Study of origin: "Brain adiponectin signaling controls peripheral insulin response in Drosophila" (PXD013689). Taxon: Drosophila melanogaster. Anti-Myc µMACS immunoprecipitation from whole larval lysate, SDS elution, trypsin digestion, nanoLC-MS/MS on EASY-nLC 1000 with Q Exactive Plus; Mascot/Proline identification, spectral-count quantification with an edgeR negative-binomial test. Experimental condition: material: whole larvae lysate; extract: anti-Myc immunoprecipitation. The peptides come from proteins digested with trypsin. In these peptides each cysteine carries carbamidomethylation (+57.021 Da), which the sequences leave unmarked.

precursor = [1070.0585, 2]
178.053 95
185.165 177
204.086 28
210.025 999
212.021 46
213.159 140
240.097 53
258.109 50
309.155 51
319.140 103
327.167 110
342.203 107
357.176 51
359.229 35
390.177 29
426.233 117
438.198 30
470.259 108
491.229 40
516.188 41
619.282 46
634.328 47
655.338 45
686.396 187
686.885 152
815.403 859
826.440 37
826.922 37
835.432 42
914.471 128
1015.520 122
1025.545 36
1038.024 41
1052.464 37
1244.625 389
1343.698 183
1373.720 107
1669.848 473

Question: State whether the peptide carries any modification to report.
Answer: No, nothing to report.

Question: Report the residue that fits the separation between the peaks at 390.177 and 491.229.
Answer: The interval measures 101.052 and matches threonine (T), residue mass 101.048.

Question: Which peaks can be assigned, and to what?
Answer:
* 319.140 = y2
* 390.177 = y3
* 491.229 = y4
* 619.282 = y5
* 815.403 = y7
* 914.471 = y8
* 1015.520 = y9
* 1244.625 = y11
* 1343.698 = y12
* 1669.848 = y15
* 835.432 = y15^2
* 213.159 = b2
* 342.203 = b3
* 470.259 = b4
* 826.922 = y15-17^2
* 185.165 = a2
* 240.097 = internal EQ-18
* 258.109 = internal EQ
* 309.155 = internal QPT-18
* 327.167 = internal QPT
* 357.176 = internal VEQ
* 426.233 = internal PTQV
* 634.328 = internal PVQTAH
* 655.338 = internal PTQVTQ

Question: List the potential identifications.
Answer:
#1 IVEQPTQVTQTVPVQTAHY - firm

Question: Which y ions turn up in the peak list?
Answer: y2, y3, y4, y5, y7, y8, y9, y11, y12 and y15.

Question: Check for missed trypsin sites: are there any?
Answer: No missed sites.

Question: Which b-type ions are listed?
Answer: b2, b3 and b4.